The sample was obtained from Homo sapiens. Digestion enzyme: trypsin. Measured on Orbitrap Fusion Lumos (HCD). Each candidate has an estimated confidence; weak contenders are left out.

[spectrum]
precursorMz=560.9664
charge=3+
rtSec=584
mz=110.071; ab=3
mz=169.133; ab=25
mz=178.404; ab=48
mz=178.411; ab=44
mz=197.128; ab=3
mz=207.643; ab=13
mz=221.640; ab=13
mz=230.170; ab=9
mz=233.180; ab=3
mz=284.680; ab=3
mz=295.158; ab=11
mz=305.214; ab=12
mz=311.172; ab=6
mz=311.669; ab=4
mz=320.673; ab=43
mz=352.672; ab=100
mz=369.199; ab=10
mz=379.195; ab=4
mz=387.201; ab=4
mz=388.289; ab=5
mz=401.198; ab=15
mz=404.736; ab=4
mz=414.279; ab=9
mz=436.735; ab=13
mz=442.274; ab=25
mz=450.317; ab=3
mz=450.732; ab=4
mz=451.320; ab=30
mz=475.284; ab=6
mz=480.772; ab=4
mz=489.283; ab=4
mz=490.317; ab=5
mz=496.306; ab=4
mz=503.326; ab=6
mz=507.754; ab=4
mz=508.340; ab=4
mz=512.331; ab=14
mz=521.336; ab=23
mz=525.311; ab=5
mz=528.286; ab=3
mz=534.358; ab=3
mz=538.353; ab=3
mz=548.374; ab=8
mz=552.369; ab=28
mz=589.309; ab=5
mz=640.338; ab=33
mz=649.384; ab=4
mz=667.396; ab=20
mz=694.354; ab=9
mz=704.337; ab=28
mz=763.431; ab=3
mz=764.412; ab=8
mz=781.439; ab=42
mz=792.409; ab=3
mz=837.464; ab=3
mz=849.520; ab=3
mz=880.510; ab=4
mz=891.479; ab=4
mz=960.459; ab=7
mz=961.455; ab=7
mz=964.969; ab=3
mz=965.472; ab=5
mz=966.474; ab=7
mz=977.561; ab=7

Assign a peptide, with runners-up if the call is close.
[TMTpro]-HM[Oxidation]DPVNDTK[TMTpro] [0.99]

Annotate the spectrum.
Imm-H: 110.07
PV-CO internal: 169.13
PV internal: 197.13
b1(2+): 221.64
b2(2+): 295.16
intact tag: 305.21
PVN internal: 311.17
b3(2+): 352.67
b4(2+): 401.20
a1: 414.28
b1: 442.27
b5(2+): 450.73
y1: 451.32
y6-NH3(2+): 480.77
y6(2+): 489.28
b6(2+): 507.75
b2-CH4SO: 525.31
y2-H2O: 534.36
y2: 552.37
b2: 589.31
b3-CH4SO: 640.34
y3-H2O: 649.38
y3: 667.40
b3: 704.34
y4-H2O: 763.43
y4-NH3: 764.41
y4: 781.44
y5: 880.51
y6: 977.56

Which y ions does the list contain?
y1, y2, y3, y4, y5 and y6.

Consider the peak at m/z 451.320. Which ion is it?
The ion observed at m/z 451.320 is y1. It represents the last residue (K), charge 1+.